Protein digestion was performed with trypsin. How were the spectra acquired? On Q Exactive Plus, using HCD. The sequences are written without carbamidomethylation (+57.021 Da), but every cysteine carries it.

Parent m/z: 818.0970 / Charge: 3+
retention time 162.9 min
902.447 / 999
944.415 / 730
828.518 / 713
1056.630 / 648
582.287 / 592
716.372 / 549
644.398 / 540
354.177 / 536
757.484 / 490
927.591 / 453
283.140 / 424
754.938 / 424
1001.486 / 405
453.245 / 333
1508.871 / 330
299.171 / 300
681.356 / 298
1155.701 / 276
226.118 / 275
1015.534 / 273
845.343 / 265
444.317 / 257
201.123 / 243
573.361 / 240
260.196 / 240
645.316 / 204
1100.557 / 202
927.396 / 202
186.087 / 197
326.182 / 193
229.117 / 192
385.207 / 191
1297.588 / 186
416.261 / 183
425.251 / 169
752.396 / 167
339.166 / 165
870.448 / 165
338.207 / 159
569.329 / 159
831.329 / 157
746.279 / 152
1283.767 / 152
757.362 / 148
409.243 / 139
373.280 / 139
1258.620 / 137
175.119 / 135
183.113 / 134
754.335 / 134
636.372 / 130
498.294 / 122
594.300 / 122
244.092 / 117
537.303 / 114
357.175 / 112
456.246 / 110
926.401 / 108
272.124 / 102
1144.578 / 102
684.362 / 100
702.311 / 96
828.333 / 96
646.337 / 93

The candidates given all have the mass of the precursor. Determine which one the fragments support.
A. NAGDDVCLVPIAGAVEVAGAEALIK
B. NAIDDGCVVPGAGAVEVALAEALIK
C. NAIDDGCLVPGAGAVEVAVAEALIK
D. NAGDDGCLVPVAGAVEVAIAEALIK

NAIDDGCVVPGAGAVEVALAEALIK, option B. How many b and y ions match? 10 for A, 19 for B, 8 for C and 13 for D.

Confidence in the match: 0.99
Peak identities: y2 at 260.196 | y3 at 373.280 | y4 at 444.317 | y5 at 573.361 | y6 at 644.398 | y7 at 757.484 | y8 at 828.518 | y9 at 927.591 | y10 at 1056.630 | y11 at 1155.701 | y13 at 1283.767 | y16 at 1508.871 | y16(2+) at 754.938 | b2 at 186.087 | b3 at 299.171 | b7 at 746.279 | b8 at 845.343 | b9 at 944.415 | b14 at 1297.588 | b9-H2O at 926.401 | b9-NH3 at 927.396 | internal ID-CO at 201.123 | internal PGA at 226.118 | internal ID at 229.117 | internal AEA at 272.124 | internal PGAG at 283.140 | internal PGAGA at 354.177 | internal GAVE at 357.175 | internal ALAE at 385.207 | internal PGAGAV at 453.245